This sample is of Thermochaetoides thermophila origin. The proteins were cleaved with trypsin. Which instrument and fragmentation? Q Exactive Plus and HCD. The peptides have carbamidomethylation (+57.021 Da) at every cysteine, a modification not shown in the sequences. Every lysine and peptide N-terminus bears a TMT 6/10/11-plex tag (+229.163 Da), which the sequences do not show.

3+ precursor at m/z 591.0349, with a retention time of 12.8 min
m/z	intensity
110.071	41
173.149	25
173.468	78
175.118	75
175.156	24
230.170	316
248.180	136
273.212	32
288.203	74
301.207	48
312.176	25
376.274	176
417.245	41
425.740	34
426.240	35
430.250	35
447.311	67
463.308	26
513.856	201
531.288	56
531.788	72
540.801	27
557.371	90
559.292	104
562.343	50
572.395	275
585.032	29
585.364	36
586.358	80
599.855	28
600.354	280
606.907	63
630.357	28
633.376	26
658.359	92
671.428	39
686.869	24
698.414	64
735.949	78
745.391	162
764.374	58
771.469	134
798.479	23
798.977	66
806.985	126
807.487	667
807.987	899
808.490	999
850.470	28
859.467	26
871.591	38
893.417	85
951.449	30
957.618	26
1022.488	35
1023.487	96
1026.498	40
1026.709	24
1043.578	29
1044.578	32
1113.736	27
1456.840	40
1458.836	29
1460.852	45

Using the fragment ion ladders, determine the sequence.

Precursor m/z 591.0349, charge 3+, neutral mass 1770.083 Da.

For the y series, read from the C-terminus and start from water plus a proton (19.018):
y1 376.274: +357.256 = K(+229.16)
y3 572.395: +196.121 = a gap that could be P + V
y5 1026.709: +454.314 = a gap that could be K(+229.16) + P
y6 1113.736: +87.027 = S
Mass difference, last y ion to MH+: 657.35 = residues not identified by this step

From a start of one proton (1.007), the b ions read from the N-terminal end:
b1 301.207: +300.200 = A with the terminal +229.16
b2 430.250: +129.043 = E
b3 559.292: +129.042 = E
b4 658.359: +99.067 = V
b5 745.391: +87.032 = S

That gives AEEVS[454.314 Da][196.121 Da]K; these steps do not settle the rest.

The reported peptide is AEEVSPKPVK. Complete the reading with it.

454.314 Da is PK[+229.1629], whose residues add up to 454.311.
196.121 Da is PV, whose residues add up to 196.121.
Its calculated mass is 1770.086 Da, and the precursor gives 1770.083.

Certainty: 99%
Peak assignments: 230.17 tag ion; 273.21 a1; 301.21 b1; 376.27 y1; 430.25 b2; 513.86 y5 2+; 557.37 y6 2+; 559.29 b3; 572.40 y3; 585.03 parent-H2O 3+; 585.36 parent-NH3 3+; 600.35 b7 2+; 606.91 y7 2+; 658.36 b4; 671.43 y8 2+; 698.41 b9 2+; 735.95 y9 2+; 745.39 b5; 1026.71 y5; 1113.74 y6